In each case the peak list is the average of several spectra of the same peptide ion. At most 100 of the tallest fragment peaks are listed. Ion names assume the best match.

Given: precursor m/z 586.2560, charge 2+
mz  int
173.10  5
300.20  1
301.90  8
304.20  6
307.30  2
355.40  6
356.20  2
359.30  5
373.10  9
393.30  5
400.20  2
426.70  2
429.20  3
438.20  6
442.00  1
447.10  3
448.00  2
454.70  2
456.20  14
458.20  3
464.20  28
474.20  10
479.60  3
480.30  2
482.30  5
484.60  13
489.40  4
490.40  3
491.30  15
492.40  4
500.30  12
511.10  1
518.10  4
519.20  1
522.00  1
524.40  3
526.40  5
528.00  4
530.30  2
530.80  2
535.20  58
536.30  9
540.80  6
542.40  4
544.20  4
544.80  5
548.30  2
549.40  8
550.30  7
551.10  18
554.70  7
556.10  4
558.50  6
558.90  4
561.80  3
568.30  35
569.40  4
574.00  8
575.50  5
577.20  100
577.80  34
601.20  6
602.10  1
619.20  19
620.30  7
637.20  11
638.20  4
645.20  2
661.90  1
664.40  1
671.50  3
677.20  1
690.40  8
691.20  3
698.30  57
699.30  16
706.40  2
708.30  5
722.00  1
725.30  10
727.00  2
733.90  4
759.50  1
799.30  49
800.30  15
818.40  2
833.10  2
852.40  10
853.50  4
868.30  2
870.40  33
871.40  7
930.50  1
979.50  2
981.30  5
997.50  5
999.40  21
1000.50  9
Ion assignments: 304.20 y2 +ER, 464.20 y3 +C(+57.02), 535.20 y4 +A, 698.30 y5 +Y, 799.30 y6 +T, 870.40 y7 +A, 999.40 y8 +E, 500.30 y8++, 173.10 b2 +TA, 373.10 b4 +EA, 474.20 b5 +T, 637.20 b6 +Y, 708.30 b7 +A, 868.30 b8 +C(+57.02), 997.50 b9 +E, 447.10 y3-NH3, 852.40 y7-H2O, 981.30 y8-H2O, 491.30 y8-H2O++, 456.20 b5-H2O, 619.20 b6-H2O, 577.20 precursor-H2O++, 536.30 y4 isotope, 620.30 b6-H2O isotope, 638.20 b6 isotope, 699.30 y5 isotope, 800.30 y6 isotope, 853.50 y7-H2O isotope, 871.40 y7 isotope, 1000.50 y8 isotope
Leading candidate: TAEATYAC(+57.02)ER (prob. 0.99)
Mods: carbamidomethylation on C8; Monoisotopic mass: 1170.4975 Da; Bonds covered: 8 of 9; Residues whose order the peaks leave open: T1-A2

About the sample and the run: Sample from Schizosaccharomyces pombe. Fragmentation: CID. Fragment m/z values are accurate only to about 0.5.